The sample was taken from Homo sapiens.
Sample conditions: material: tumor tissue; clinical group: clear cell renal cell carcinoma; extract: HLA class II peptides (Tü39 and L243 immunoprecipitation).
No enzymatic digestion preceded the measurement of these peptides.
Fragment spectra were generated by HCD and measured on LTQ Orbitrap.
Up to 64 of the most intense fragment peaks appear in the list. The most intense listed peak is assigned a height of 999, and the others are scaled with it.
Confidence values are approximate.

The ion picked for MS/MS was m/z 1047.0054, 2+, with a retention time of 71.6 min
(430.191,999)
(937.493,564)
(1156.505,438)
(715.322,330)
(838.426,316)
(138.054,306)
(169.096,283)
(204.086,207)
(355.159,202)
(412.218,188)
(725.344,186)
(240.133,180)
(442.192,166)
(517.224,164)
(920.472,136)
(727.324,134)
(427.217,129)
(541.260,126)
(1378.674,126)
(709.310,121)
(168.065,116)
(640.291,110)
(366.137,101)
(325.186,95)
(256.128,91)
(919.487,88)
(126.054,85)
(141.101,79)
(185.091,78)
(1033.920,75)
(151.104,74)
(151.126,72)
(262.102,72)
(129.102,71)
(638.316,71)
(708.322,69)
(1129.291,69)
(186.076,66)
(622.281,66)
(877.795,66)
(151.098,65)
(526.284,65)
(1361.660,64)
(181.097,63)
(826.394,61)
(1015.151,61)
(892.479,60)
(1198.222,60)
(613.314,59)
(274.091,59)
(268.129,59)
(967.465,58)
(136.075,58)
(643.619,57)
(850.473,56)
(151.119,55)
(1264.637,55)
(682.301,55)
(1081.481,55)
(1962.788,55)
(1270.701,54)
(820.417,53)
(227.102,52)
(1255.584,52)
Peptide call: SPINPSEIVPETNPTSPAADG, probability 99%
Monoisotopic mass: 2091.9960 Da
Bond coverage: 10 of 20
Protein: Low-density lipoprotein receptor-related protein 2 (LRP2, P98164)
Residues: 4554-4574
Neutral mass: 2091.996 Da
Residues whose order the peaks leave open: S1-P2, I3-N4, P5-E7, P10-T12, P14-T15, P17-A18, A19-G21
Peak labels:
m/z 141.101: int. PA-CO
m/z 169.096: int. PA
m/z 185.091: b2
m/z 227.102: int. PE
m/z 240.133: int. PAA
m/z 256.128: int. SPA
m/z 262.102: y3
m/z 325.186: int. PIN
m/z 355.159: int. PAAD
m/z 412.218: b4
m/z 427.217: int. PSEI
m/z 430.191: y5
m/z 442.192: int. PETN
m/z 517.224: y6
m/z 526.284: int. PSEIV
m/z 640.291: int. PETNPT
m/z 708.322: b7-NH3
m/z 715.322: y8
m/z 725.344: b7
m/z 820.417: b8-H2O
m/z 838.426: b8
m/z 919.487: b9-H2O
m/z 920.472: b9-NH3
m/z 937.493: b9
m/z 1156.505: y12
m/z 1255.584: y13
m/z 1264.637: b12
m/z 1361.660: b13-NH3
m/z 1378.674: b13